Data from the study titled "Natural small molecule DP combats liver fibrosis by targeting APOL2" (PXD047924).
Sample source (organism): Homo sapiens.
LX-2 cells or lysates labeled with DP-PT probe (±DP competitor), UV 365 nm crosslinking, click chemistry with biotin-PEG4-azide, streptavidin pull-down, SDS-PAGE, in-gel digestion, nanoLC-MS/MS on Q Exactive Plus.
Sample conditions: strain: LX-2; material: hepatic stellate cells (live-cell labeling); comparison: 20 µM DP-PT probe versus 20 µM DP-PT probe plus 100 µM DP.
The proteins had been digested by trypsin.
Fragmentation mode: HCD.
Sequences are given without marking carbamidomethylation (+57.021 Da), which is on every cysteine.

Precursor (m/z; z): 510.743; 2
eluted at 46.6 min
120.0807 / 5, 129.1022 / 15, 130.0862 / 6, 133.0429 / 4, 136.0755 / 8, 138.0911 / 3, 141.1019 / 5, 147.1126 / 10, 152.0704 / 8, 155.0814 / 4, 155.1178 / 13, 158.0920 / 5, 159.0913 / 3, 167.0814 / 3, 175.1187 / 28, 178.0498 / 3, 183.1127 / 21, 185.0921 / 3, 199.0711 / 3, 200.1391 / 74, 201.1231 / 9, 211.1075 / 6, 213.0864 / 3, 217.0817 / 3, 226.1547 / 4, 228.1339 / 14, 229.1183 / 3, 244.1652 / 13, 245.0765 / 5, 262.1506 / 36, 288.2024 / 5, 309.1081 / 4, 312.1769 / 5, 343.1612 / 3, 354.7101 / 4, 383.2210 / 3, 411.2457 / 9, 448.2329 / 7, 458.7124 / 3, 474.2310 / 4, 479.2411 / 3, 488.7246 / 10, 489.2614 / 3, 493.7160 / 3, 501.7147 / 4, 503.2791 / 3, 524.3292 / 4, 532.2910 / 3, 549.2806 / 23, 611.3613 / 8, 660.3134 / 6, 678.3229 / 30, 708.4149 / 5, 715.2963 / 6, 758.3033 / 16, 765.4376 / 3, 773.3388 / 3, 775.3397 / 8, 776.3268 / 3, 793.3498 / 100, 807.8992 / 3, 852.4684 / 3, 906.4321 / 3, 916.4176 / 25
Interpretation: NLDETCIR
Estimated probability: 99%
Modified residues: only the fixed ones
Chemical formula: C40H69N13O16S
Intensity explained: 53%
From protein: Complement C3 (C3, Q2UVX4)
Organism: Bos taurus
Measured neutral mass: 1019.471 Da
Termini: one end was not made by the enzyme
Order not fixed by the main ion series: none
Assigned peaks:
175.12,y1
288.20,y2
448.23,y3
549.28,y4
678.32,y5
793.35,y6
906.43,y7
228.13,b2
343.16,b3
158.09,y1-NH3
660.31,y5-H2O
775.34,y6-H2O
776.33,y6-NH3
211.11,b2-NH3
200.14,a2
201.12,LD-CO internal
217.08,DE-CO internal
229.12,LD internal
245.08,DE internal
133.04,imm. C(cam)